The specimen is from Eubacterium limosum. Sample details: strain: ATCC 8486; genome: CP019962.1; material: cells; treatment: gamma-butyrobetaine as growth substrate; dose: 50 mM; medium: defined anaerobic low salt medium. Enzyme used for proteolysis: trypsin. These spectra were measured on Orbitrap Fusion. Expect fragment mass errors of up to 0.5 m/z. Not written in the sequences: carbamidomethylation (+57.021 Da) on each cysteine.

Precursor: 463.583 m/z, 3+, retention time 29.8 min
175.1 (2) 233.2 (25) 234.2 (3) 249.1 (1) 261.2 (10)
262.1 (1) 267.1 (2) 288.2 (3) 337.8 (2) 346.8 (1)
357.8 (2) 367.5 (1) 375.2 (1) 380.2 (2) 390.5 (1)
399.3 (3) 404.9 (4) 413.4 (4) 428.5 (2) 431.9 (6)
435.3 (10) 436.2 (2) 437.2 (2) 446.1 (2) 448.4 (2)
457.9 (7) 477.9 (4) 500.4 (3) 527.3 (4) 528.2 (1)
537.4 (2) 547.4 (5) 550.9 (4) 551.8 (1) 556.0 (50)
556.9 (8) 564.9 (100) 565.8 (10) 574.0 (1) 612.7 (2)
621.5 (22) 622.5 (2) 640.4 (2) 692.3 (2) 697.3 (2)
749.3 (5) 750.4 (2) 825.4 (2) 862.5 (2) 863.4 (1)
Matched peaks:
m/z 564.9: y9++
m/z 556.0: y9-H2O++
m/z 233.2: a2
m/z 621.5: y10++
m/z 435.3: y3
m/z 261.2: b2
m/z 431.9: y7++
m/z 749.3: y6
m/z 413.4: b7++
m/z 477.9: b8++
m/z 527.3: b4
m/z 500.4: y8++
m/z 288.2: y2
m/z 436.2: y3 isotope
m/z 750.4: y6 isotope
m/z 862.5: y7
m/z 337.8: y5-H2O++
m/z 697.3: b6
m/z 825.4: b7
m/z 863.4: y7 isotope
m/z 528.2: b4 isotope
Assignment: FIEHIGQEFLR [99%]
PTMs: none; Elemental formula: C65H97N17O17; Intensity explained: 77%; Bond coverage: 9 of 10; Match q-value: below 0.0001; Measured neutral mass: 1387.727 Da; Order taken from the database: L10-R11